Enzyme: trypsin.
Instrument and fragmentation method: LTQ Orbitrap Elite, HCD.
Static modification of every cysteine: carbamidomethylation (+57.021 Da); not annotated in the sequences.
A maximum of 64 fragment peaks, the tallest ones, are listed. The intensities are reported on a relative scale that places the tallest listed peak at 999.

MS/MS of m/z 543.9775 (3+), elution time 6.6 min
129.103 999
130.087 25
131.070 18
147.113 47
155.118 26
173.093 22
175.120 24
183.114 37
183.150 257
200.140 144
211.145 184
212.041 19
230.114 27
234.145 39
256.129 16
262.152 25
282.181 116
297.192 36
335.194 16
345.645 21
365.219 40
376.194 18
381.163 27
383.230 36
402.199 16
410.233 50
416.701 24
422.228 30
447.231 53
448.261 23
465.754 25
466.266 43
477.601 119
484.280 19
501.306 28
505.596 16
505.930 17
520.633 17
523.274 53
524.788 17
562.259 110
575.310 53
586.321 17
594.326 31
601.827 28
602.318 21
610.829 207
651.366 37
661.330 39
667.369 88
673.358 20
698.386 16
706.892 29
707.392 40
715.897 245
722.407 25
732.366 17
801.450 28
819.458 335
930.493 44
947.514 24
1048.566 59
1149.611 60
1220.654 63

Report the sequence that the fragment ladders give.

In neutral form, the 3+ precursor at m/z 543.9775 has a mass of 1628.911 Da.

y series, read from the C-terminus, beginning at water plus a proton (19.018):
y1 147.113: +128.095 = K
y2 234.145: +87.032 = S
y3 335.194: +101.049 = T
y4 422.228: +87.034 = S
y5 523.274: +101.046 = T
y6 651.366: +128.092 = K
y7 722.407: +71.041 = A
y8 819.458: +97.051 = P
y9 947.514: +128.056 = Q
y10 1048.566: +101.052 = T
y11 1149.611: +101.045 = T
y12 1220.654: +71.043 = A
Step from the final y ion to the whole peptide (MH+): 409.26 = an open gap

b series, N-terminal end first, starting from the mass of a proton (1.007):
b2 200.140: +199.133 = a gap consistent with A + K
b3 297.192: +97.052 = P

The complement of y 1220.654 lies 113.08 from b 297.192: L/I

Putting the steps together: [199.133]PLATTQPAKTSTSK. This is not a full sequence. Leu and Ile weigh the same, so both are written L.

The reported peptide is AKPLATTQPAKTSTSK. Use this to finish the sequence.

AK accounts for the 199.133 gap (calc. 199.132).
The peptide's calculated mass is 1628.910 Da.

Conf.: 0.99
Labelled peaks:
- y1-H2O+, 129.103
- y8+, 819.458
- int. PL-CO, 183.150
- y14++, 715.897
- y12++, 610.829
- int. PL, 211.145
- b2+, 200.140
- y14+++, 477.601
- int. PLA, 282.181
- y13++, 667.369
- y12+, 1220.654
- y11+, 1149.611
- y10+, 1048.566
- y5+, 523.274
- y11++, 575.310
- y8++, 410.233
- y1+, 147.113
- y9-NH3+, 930.493
- y14-H2O++ M+1, 707.392
- y2+, 234.145
- b2-NH3+, 183.114
- y6+, 651.366
- int. PLAT, 383.230
- b3+, 297.192
- y4+, 422.228
- y14-H2O++, 706.892
- y8-H2O+, 801.450
- y12-H2O++, 601.827
- int. TQ, 230.114
- y7+, 722.407
- y1-NH3+, 130.087
- y9-NH3++, 465.754
- y9+, 947.514
- int. AT, 173.093
- y12-NH3++, 602.318
- int. PLATT, 484.280
- y10++, 524.788
- int. PAKTST, 586.321
- int. ATTQ, 402.199
- y3+, 335.194